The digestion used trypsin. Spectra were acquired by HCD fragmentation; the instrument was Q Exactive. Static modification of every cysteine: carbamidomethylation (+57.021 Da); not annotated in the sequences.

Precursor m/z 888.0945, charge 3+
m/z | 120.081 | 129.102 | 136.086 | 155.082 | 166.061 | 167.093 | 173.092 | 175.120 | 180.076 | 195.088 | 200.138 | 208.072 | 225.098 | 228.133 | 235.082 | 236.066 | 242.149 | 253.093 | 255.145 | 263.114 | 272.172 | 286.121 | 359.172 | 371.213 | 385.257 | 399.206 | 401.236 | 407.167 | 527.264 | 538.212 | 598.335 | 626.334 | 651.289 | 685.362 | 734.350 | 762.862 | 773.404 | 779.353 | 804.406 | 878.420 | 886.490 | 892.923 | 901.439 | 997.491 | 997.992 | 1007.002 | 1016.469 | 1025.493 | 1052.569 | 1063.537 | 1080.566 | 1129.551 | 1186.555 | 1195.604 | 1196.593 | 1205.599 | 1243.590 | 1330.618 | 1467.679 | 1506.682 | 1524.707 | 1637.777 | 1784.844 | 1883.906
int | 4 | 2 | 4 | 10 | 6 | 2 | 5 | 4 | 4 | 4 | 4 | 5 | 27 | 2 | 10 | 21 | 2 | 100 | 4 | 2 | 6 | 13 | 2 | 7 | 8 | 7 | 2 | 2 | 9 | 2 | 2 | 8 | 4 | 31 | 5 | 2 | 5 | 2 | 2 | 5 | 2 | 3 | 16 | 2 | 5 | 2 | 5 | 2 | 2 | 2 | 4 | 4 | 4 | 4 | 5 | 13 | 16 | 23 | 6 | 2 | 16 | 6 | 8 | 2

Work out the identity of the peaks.
175.120 y_1+ +R | 272.172 y_2+ +P | 385.257 y_3+ +L | 685.362 y_6+ +GNE | 901.439 y_8+ +TD | 1016.469 y_9+ +D | 1129.551 y_10+ +L | 1186.555 y_11+ +G | 1243.590 y_12+ +G | 1330.618 y_13+ +S | 1467.679 y_14+ +H | 734.350 y_14++ | 1524.707 y_15+ +G | 762.862 y_15++ | 1637.777 y_16+ +L | 1784.844 y_17+ +F | 892.923 y_17++ | 1883.906 y_18+ +V | 1205.599 y_23++ | 253.093 b_2+ +DH | 407.167 b_4+ +PG | 538.212 b_5+ +M | 651.289 b_6+ +I | 779.353 b_7+ +Q | 878.420 b_8+ +V | 1025.493 b_9+ +F | 1195.604 b_11+ +LG | 255.145 y_2-NH3+ | 1506.682 y_15-H2O+ | 997.491 y_19-H2O++ | 997.992 y_19-NH3++ | 1196.593 y_23-H2O++ | 235.082 b_2-H2O+ | 225.098 a_2+ | 155.082 int(PG) | 167.093 int(GH-CO) | 195.088 int(GH) | 200.138 int(QV-CO) | 228.133 int(QV) | 242.149 int(IQ) | 286.121 int(PGM) | 399.206 int(PGMI) | 527.264 int(PGMIQ) | 626.334 int(PGMIQV) | 120.081 imm. F

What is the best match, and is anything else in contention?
{"DHPGMIQVFLGHSGGLDTDGNELPR": "99%"}

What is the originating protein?
Probable cellulose synthase A catalytic subunit 10 [UDP-forming] (CESA10, Q9SKJ5), residues 483 to 507; the same sequence is also encoded elsewhere (other genes: 6).

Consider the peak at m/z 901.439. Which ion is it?
m/z 901.439 corresponds to y_8+, i.e. the last 8 residues (TDGNELPR), charge 1+.

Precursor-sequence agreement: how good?
The calculated m/z comes out at 888.0941, for an error of +0.4 ppm.